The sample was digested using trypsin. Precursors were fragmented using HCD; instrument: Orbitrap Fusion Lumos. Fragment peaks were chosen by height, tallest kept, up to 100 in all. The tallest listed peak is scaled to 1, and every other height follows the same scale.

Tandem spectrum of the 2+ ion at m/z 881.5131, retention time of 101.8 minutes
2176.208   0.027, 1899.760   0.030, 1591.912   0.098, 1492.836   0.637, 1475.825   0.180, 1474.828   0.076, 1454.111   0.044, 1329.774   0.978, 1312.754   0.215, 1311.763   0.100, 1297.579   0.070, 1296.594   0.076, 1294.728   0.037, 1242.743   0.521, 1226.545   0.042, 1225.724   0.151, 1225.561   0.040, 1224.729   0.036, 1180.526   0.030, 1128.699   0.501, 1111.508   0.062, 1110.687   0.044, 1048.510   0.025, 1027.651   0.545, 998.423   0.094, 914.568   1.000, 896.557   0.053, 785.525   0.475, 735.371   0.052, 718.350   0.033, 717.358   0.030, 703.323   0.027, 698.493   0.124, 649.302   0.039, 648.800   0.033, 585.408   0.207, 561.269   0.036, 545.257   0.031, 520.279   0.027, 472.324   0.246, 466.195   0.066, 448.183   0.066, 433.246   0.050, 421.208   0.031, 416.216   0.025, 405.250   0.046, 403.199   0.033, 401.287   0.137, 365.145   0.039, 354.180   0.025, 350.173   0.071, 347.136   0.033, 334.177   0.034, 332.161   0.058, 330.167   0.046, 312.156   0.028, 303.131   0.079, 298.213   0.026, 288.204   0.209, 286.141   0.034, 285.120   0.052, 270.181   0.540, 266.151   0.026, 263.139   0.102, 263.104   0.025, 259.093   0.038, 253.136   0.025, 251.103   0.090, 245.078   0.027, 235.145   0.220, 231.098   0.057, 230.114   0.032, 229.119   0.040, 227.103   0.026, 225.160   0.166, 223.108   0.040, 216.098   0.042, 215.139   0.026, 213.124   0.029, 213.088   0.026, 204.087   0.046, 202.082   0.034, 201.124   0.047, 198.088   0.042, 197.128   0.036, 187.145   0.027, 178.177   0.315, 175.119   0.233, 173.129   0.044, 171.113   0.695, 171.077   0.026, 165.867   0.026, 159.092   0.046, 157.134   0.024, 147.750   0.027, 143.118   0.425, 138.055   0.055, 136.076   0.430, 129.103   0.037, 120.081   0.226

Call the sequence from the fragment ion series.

For the precursor at m/z 881.5131 in charge state 2+, the neutral mass is 1761.012 Da.

Start at 19.018 (water plus a proton) and follow the y series from the C-terminus:
y1 175.119: +156.101 = R
y2 288.204: +113.085 = L/I
y3 401.287: +113.083 = L/I
y4 472.324: +71.037 = A
y5 585.408: +113.084 = L/I
y6 698.493: +113.085 = L/I
y7 785.525: +87.032 = S
y8 914.568: +129.043 = perhaps E
y9 1027.651: +113.083 = L/I
y10 1128.699: +101.048 = T
y11 1242.743: +114.044 = N
y12 1329.774: +87.031 = S
y13 1492.836: +163.062 = Y
y14 1591.912: +99.076 = V
Whole peptide (MH+) minus the last y ion: 170.11 = a gap (could be A + V, or G + L/I, in either order)

Starting from a proton (1.007), the b series reads from the N-terminus:
b2 171.113: +170.106 = a gap (could be A + V, or G + L/I, in either order)
b3 270.181: +99.068 = V
b4 433.246: +163.065 = Y
b5 520.279: +87.033 = S
b7 735.371: +215.092 = a gap (could be N + T, or Q + S, in either order)
b(n) 1474.828: +739.457 = an unresolved gap
Difference between MH+ less water and the last b ion: 269.18 = a gap (could be L/I + R, in either order)

Reading, N- to C-terminus: [170.106]VYSNTL[129.043]SLLALLR (unresolved stretches are given as masses). I and L are not distinguished.

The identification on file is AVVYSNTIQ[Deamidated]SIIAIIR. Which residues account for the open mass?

Gap 170.106 -> AV (170.106)
Gap 129.043 -> Q[Deamidated] (129.043)
The peptide's calculated mass is 1761.004 Da.

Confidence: secure
Assignments: y(1) = 175.119, y(2) = 288.204, y(3) = 401.287, y(4) = 472.324, y(5) = 585.408, y(6) = 698.493, y(7) = 785.525, y(8) = 914.568, y(9) = 1027.651, y(10) = 1128.699, y(11) = 1242.743, y(12) = 1329.774, y(13) = 1492.836, y(14) = 1591.912, b(2) = 171.113, b(3) = 270.181, b(4) = 433.246, b(5) = 520.279, b(7) = 735.371, b(14) = 1474.828, y(8)-H2O = 896.557, y(10)-H2O = 1110.687, y(11)-H2O = 1224.729, y(11)-NH3 = 1225.724, y(12)-H2O = 1311.763, y(12)-NH3 = 1312.754, y(13)-NH3 = 1475.825, b(7)-H2O = 717.358, a(2) = 143.118, a(4) = 405.250, int SI-CO = 173.129, int TI-CO = 187.145, int TI-H2O = 197.128, int NT-H2O = 198.088, int SI = 201.124, int SN = 202.082, int TI = 215.139, int NT = 216.098, int YS-CO = 223.108, int VY-CO = 235.145, int YS = 251.103, int VY = 263.139, int SNT-H2O = 285.120, int IIA = 298.213, int SNT = 303.131, int IQ[Deamidated]S-H2O = 312.156, int IQ[Deamidated]S = 330.167, int VYS-H2O = 332.161, int YSN-H2O = 347.136, int VYS = 350.173, int YSN = 365.145, int SNTI = 416.216, int YSNT = 466.195, imm(Y) = 136.076